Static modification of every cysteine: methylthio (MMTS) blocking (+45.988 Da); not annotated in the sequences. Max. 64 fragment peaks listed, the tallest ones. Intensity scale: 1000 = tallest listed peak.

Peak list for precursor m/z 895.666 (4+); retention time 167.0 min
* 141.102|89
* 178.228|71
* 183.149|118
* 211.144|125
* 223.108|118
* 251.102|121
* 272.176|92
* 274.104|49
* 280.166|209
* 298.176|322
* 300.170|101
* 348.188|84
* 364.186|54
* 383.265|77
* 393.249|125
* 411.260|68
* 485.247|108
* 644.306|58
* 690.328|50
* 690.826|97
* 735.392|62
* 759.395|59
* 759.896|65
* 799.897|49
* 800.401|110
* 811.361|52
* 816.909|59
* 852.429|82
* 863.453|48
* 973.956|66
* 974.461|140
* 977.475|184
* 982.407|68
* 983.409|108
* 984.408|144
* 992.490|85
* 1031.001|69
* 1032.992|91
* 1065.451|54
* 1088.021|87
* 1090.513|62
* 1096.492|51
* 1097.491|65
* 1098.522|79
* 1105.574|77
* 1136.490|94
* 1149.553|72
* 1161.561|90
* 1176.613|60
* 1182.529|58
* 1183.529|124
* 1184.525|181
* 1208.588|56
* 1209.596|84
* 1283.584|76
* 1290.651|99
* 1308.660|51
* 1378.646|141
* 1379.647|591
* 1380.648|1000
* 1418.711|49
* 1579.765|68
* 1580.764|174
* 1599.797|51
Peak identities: 272.176 -> a2+, 274.104 -> int SAD, 300.170 -> b2+, 348.188 -> y3+, 485.247 -> y4+, 644.306 -> b5+, 735.392 -> y6+, 759.395 -> y13++, 759.896 -> y13++ M+1, 816.909 -> y14++, 852.429 -> y15++, 863.453 -> y7+, 977.475 -> y17++, 992.490 -> y8+, 1032.992 -> y18-NH3++, 1065.451 -> b8+, 1098.522 -> y19++, 1105.574 -> y9+, 1136.490 -> b9+, 1176.613 -> y10+, 1290.651 -> y11+, 1418.711 -> y12+
Leading candidate: LWTDQYEEAFTNQYSADVQNALEQHLHSNK (firm, 99%)
Mods: none | Elemental formula: C157H227N43O54 | Calculated monoisotopic mass: 3578.6339 Da | Backbone bonds with an ion: 18 of 29 | Source protein: Histone-lysine N-methyltransferase SETD5 (Setd5, Q5XJV7) | Location: 212-241 | Protein's organism: Mus musculus | Observed mass: 3578.635 Da

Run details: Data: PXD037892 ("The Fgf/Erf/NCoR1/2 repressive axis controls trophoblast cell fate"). Source species: Mus musculus. Experimental condition: strain: TSGFP trophoblast stem cell line; material: trophoblast stem cells; genotype: Tbl1x-3xFlag overexpression; treatment: PD0325901; dose: 3 µM; extract: anti-FLAG co-immunoprecipitation of nuclear extract, on-bead digest; method: Orbitrap Fusion Lumos. Proteolytic enzyme: trypsin. Fragmented by HCD.